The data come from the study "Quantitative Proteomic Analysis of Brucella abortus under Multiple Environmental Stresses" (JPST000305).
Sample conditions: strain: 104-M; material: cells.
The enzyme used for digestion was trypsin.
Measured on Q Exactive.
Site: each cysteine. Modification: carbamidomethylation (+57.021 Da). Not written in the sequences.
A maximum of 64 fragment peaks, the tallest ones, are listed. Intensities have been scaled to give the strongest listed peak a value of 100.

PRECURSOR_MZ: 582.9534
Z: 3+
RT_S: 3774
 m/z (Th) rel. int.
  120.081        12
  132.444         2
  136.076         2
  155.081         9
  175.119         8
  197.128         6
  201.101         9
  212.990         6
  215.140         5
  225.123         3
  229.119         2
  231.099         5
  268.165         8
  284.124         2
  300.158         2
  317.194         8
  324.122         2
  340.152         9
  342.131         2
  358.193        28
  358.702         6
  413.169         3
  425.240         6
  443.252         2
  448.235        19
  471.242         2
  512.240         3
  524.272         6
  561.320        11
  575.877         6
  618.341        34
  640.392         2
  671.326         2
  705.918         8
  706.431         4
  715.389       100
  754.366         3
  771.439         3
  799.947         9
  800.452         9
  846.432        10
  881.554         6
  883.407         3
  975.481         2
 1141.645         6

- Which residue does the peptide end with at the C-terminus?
  Arginine (R)

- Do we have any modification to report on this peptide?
  No.

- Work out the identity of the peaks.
  155.081 -> internal PG, 175.119 -> y(1), 215.140 -> a(2), 225.123 -> b(2)-H2O, 229.119 -> internal LD, 231.099 -> internal ET, 268.165 -> internal PGL, 300.158 -> internal DIA, 317.194 -> y(3), 340.152 -> b(3)-H2O, 443.252 -> a(4), 448.235 -> y(4), 471.242 -> b(4), 524.272 -> b(5)-H2O, 561.320 -> y(5), 618.341 -> y(6), 671.326 -> b(6), 715.389 -> y(7), 754.366 -> b(7)-H2O, 846.432 -> y(8), 883.407 -> b(8)-H2O, 975.481 -> y(9)

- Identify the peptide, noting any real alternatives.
  ELDIAETEMPGLMAAR
Probability correct: 99%

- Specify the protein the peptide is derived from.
  Adenosylhomocysteinase (ahcY, Q57AG3), residues 21 to 36.

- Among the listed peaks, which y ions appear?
  y1, y3, y4, y5, y6, y7, y8 and y9.